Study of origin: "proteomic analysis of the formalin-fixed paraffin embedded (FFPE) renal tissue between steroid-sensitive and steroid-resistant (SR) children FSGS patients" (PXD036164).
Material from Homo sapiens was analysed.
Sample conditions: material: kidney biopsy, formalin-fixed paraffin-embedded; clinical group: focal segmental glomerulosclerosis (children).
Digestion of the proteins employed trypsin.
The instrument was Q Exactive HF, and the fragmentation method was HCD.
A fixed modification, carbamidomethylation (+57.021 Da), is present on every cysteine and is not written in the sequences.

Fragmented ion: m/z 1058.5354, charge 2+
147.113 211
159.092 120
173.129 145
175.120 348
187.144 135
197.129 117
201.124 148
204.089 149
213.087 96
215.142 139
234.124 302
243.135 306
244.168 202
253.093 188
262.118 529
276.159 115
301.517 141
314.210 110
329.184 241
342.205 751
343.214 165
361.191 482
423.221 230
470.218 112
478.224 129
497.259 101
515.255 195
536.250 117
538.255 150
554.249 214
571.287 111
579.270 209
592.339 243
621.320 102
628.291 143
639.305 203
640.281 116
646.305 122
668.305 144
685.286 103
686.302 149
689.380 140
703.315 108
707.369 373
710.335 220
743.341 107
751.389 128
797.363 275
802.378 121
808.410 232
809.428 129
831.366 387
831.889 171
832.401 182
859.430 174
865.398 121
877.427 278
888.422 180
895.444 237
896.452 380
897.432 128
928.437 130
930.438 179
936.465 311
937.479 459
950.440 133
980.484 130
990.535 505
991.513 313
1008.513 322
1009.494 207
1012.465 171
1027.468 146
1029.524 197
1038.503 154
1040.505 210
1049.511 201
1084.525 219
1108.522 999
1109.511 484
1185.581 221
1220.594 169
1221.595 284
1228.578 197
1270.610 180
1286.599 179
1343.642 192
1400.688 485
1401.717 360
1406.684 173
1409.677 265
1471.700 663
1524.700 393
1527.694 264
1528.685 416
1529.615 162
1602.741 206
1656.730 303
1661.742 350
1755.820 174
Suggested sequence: (fo)-TIVLHDTSLPDVSATDFEK
Match probability: 0.80
Precursor neutral mass: 2115.056 Da
Ion assignments:
m/z 147.113: y1
m/z 276.159: y2
m/z 423.221: y3
m/z 538.255: y4
m/z 639.305: y5
m/z 710.335: y6
m/z 797.363: y7
m/z 896.452: y8
m/z 1108.522: y10
m/z 1221.595: y11
m/z 1409.677: y13
m/z 1524.700: y14
m/z 1661.742: y15
m/z 937.479: y17++
m/z 243.135: b2
m/z 342.205: b3
m/z 592.339: b5
m/z 707.369: b6
m/z 808.410: b7
m/z 895.444: b8
m/z 1220.594: b11
m/z 646.305: y12-NH3++
m/z 877.427: b8-H2O
m/z 990.535: b9-H2O
m/z 215.142: a2
m/z 314.210: a3
m/z 1049.511: parent-H2O++